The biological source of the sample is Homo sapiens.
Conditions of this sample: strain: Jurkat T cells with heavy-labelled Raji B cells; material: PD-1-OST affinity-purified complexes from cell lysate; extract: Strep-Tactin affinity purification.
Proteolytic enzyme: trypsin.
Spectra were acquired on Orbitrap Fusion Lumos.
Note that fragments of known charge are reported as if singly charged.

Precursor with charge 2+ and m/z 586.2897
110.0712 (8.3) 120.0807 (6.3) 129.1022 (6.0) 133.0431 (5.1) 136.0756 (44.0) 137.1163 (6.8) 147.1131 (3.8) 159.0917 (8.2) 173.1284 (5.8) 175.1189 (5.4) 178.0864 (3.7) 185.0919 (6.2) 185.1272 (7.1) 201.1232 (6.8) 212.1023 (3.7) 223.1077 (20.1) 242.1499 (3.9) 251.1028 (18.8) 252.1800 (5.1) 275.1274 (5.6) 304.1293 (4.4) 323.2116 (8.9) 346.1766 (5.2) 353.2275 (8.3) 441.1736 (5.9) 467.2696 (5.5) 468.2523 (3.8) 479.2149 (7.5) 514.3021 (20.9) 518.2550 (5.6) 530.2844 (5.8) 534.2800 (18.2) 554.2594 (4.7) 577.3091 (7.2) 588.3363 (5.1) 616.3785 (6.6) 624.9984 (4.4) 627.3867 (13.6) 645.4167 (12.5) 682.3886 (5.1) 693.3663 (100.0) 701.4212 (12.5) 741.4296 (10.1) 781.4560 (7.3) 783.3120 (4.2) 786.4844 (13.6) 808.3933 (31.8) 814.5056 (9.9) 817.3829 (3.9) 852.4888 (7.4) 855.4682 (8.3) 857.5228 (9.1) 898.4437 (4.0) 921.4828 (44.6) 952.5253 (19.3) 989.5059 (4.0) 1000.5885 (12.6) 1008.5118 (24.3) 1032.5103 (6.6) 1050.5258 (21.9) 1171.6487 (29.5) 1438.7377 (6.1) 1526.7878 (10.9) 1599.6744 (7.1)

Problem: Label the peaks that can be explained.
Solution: 136.08: imm. Y, 137.12: y1-H2O, 173.13: internal SL-CO, 201.12: internal SL, 212.10: internal NP, 223.11: a2, 251.10: b2, 346.18: b3-H2O, 353.23: y3, 467.27: y4, 479.21: b4, 693.37: y6, 808.39: y7, 921.48: y8, 1008.51: y9

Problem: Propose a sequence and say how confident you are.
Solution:
* YSLDPENPTK(+8)	99%

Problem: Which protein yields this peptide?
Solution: Large ribosomal subunit protein uL22 (RPL17, P18621), residues 4 to 13.

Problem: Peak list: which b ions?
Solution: b2 and b4.

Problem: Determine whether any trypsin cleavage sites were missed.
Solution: No missed cleavages.

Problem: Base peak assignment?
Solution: The identity of the m/z 693.3663 peak is y6: the last 6 residues (PENPTK), charge 1+.